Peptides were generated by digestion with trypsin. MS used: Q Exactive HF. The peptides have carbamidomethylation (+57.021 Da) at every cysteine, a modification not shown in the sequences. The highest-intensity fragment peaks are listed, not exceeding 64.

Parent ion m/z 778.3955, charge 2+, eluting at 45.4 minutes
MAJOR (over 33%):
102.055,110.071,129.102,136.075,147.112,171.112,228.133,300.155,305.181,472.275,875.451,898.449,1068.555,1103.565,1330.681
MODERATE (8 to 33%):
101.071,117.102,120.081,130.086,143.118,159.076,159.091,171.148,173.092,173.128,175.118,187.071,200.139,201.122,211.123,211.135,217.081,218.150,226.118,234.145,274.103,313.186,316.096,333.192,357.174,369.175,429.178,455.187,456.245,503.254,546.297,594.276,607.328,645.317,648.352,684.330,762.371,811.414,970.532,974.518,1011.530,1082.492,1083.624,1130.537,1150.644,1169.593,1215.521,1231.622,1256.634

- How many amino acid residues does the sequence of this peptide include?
  15 residues.

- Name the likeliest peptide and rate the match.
  1. LGESTGISYTEIASK [0.99]

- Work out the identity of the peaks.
  y8 = 898.449; y1-H2O = 129.102; immonium Y = 136.075; b2 = 171.112; y10 = 1068.555; b3 = 300.155; immonium E = 102.055; y3 = 305.181; y1 = 147.112; y11 = 1169.593; GES internal = 274.103; y12 = 1256.634; y9 = 1011.530; y7 = 811.414; y2 = 234.145; b4-H2O = 369.175; y6 = 648.352; y1-NH3 = 130.086; y13-H2O 2+ = 684.330; a2 = 143.118

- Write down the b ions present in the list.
  b2 and b3.